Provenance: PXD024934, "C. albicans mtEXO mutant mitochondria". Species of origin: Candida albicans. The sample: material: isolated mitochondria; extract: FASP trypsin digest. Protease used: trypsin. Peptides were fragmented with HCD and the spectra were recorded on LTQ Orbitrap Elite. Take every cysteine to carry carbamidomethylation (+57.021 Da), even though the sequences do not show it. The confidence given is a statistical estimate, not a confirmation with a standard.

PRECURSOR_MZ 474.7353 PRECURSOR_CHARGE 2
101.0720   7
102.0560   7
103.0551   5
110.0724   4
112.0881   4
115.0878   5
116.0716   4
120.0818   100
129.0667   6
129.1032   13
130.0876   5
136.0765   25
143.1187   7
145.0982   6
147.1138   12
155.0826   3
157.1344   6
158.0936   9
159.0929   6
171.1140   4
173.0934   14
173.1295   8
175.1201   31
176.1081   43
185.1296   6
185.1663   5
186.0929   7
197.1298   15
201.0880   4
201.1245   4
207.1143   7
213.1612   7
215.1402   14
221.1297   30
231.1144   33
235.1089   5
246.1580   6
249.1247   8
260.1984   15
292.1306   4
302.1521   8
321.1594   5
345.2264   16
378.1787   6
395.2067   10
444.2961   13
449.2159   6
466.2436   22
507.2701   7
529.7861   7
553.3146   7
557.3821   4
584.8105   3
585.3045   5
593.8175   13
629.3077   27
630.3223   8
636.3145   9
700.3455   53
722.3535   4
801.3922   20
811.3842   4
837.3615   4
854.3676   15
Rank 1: FTAYAGYR (99%)
PTMs: none; Error: +6.2 ppm; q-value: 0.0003; Protein match: Cytochrome b-c1 complex subunit 7, mitochondrial (QCR7, Q5ABS1); Taxon: Candida albicans; Order not shown by the fragments: G6-Y7
Assigned peaks:
imm(F): 120.08
y6: 700.35
b2-H2O: 231.11
y1: 175.12
a2: 221.13
y5: 629.31
imm(Y): 136.08
y4: 466.24
y7: 801.39
TA internal: 173.09
y3: 395.21
y1-NH3: 158.09
b2: 249.12
b3-H2O: 302.15
AY-CO internal: 207.11
AG-CO internal: 101.07
TA-CO internal: 145.10
y4-NH3: 449.22
AG internal: 129.07
y3-NH3: 378.18
AY internal: 235.11
y2-NH3: 321.16
YAG internal: 292.13
imm(R-NH3): 112.09
TA-H2O internal: 155.08